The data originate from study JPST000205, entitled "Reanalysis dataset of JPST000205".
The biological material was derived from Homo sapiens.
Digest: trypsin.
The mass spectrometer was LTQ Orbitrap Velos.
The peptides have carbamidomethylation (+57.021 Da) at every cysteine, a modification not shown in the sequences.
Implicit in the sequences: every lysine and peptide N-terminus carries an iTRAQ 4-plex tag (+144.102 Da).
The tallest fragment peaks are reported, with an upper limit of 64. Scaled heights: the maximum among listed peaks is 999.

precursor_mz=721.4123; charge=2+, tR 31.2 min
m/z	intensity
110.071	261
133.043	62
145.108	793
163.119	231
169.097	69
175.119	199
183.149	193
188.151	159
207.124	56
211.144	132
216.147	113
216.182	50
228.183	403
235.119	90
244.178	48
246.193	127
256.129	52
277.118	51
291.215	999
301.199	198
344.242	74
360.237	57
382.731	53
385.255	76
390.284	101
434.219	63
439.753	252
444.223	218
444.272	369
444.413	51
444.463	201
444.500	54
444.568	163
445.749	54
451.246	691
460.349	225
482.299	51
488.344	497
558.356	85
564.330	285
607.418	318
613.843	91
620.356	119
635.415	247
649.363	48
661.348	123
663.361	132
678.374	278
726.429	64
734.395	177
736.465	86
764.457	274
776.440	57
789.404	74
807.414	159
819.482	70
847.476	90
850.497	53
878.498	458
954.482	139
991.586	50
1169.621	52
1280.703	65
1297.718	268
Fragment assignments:
- y1, 291.215
- y2, 451.246
- y3, 564.330
- y4, 678.374
- y5, 807.414
- y6, 954.482
- y7^2+, 613.843
- b1, 216.147
- b2, 488.344
- b3, 635.415
- b4, 764.457
- b4^2+, 382.731
- b5, 878.498
- b5^2+, 439.753
- b6, 991.586
- y2-NH3, 434.219
- y4-NH3, 661.348
- y5-H2O, 789.404
- a1, 188.151
- a2, 460.349
- a3, 607.418
- a4, 736.465
- int(FE), 277.118
- int(KFEN), 663.361
- C(cam) immonium, 133.043
Candidate: AKFENLCK
P(correct): 99%
Elemental formula: C56[13C]9H108N15[15N]3O16S
Cleavages seen: 7 of 7
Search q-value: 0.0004
Order not fixed by the main ion series: none